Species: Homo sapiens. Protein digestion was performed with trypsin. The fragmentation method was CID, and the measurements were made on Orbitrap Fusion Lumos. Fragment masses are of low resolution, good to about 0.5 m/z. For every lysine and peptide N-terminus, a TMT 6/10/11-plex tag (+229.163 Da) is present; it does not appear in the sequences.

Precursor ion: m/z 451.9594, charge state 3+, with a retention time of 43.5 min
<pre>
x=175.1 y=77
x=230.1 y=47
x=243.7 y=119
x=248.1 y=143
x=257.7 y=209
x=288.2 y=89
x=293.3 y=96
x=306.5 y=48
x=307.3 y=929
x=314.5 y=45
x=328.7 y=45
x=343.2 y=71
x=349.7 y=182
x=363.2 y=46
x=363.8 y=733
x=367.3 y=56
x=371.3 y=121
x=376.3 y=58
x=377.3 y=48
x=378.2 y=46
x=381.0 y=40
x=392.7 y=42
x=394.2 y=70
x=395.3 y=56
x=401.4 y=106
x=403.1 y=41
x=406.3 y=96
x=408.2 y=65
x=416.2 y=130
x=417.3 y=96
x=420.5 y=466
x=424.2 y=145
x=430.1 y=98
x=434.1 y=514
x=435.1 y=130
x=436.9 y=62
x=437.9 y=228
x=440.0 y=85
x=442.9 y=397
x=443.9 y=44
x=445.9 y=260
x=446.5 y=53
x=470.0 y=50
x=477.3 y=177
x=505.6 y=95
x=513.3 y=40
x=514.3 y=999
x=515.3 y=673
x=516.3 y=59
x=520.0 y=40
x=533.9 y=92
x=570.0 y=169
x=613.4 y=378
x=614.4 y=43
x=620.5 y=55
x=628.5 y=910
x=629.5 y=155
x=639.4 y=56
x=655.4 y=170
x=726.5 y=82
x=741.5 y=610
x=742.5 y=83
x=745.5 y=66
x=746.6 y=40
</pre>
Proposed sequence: FHVLLNILR (confidence 0.99)
Formula: C62[13C]4H109N16[15N]O13; Calculated mass: 1352.8495 Da; Intensity explained: 55%; Cleavages seen: 7 of 8; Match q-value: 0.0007; Measured neutral mass: 1352.856 Da
Peak labels:
ion	m/z
y1 +R	175.1
y2 +L	288.2
y3 +I	401.4
y5 +LN	628.5
y6 +L	741.5
y6^2	371.3
b2 +FH	514.3
b2^2	257.7
b3 +V	613.4
b3^2	307.3
b4 +L	726.5
b4^2	363.8
b5^2 +L	420.5
b6^2 +N	477.3
b7^2 +I	533.9
b3+i	614.4
y5+i	629.5
y6+i	742.5